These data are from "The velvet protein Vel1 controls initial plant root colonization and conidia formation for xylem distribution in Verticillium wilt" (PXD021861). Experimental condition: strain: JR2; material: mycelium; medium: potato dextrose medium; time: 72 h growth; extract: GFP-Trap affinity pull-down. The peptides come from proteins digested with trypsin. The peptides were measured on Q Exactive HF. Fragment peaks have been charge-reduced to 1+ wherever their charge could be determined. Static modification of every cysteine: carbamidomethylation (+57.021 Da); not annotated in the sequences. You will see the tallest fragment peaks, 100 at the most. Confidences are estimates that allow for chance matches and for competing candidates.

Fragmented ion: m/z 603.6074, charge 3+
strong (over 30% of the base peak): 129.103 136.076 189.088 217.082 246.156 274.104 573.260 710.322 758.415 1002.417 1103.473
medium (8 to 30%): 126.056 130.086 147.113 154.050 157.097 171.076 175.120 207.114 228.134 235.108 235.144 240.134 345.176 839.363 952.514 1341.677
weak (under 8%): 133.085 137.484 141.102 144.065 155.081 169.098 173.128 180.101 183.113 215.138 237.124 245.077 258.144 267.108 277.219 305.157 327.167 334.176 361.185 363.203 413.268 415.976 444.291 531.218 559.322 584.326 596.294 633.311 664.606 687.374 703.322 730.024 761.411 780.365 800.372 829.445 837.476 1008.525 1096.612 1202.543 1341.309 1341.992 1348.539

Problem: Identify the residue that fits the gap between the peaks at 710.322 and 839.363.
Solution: The two peaks differ by 129.041; this matches glutamate (E), residue mass 129.043.

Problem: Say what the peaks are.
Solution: 129.103: GV-CO internal | 136.076: immonium Y | 157.097: GV internal | 175.120: y1 | 189.088: a2 | 207.114: AY-CO internal | 217.082: b2 | 228.134: GVA internal | 235.108: AY internal | 246.156: y2 | 267.108: EH internal | 274.104: b3 | 334.176: VAY internal | 361.185: y3 | 531.218: TYEH internal | 573.260: y5 | 710.322: y6 | 839.363: y7 | 1002.417: y8 | 1103.473: y9 | 1202.543: y10

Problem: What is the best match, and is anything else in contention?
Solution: SEGVAYVTYEHPDDAR, probability 99%

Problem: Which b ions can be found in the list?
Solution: b2 and b3.

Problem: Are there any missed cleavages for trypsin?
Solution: Zero missed sites.